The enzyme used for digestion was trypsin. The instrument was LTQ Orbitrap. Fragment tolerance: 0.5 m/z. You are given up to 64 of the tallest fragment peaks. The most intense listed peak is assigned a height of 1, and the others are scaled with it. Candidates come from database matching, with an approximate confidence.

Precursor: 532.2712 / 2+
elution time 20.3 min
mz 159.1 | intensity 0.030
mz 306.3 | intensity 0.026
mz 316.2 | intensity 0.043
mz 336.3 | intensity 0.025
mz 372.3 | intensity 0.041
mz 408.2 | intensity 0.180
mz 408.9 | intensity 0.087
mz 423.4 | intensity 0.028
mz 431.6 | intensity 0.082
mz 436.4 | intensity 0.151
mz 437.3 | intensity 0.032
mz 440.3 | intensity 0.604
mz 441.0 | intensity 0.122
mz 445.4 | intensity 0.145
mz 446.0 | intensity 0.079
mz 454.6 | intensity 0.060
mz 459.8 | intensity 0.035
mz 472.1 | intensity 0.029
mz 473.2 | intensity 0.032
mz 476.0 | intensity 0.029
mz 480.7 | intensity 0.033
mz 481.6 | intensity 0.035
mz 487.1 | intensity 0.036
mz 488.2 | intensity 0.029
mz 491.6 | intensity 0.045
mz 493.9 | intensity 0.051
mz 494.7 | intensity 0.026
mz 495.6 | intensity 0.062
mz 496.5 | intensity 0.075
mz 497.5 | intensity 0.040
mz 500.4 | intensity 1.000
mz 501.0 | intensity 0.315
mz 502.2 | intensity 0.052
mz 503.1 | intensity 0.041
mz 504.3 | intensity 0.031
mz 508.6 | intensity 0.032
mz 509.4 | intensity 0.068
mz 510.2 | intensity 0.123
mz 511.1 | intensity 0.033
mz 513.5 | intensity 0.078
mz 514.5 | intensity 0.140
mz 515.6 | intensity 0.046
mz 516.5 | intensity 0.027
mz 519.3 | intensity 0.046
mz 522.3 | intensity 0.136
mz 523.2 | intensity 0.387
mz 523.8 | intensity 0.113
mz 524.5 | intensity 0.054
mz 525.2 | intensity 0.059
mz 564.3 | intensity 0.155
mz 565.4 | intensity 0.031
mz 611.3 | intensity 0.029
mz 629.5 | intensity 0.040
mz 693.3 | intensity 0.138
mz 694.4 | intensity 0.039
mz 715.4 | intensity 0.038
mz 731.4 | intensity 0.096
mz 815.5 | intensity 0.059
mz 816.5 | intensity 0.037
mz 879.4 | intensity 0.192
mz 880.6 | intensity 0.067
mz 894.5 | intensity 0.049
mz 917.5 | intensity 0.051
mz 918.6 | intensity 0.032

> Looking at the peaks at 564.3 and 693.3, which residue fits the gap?
The gap amounts to 129.0; the matching residue is glutamate (E) at residue mass 129.0.

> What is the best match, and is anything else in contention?
- AIWEKNM[Oxidation]R (confident)

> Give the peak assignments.
500.4 b4
440.3 y6++
523.2 precursor-H2O++
879.4 y6
564.3 y4
436.4 y3
445.4 b7++
693.3 y5
880.6 y6 isotope
694.4 y5 isotope
437.3 y3 isotope
565.4 y4 isotope
159.1 imm. W
611.3 b5-NH3

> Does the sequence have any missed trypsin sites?
It contains 1, located after K5.

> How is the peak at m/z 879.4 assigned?
m/z 879.4, ion y6, the last 6 residues (WEKNMR), charge 1+.

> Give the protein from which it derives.
Procathepsin L (Ctsl, P06797), residues 50 to 57.

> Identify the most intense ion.
Peak at m/z 500.4, assigned b4: the first 4 residues (AIWE), charge 1+.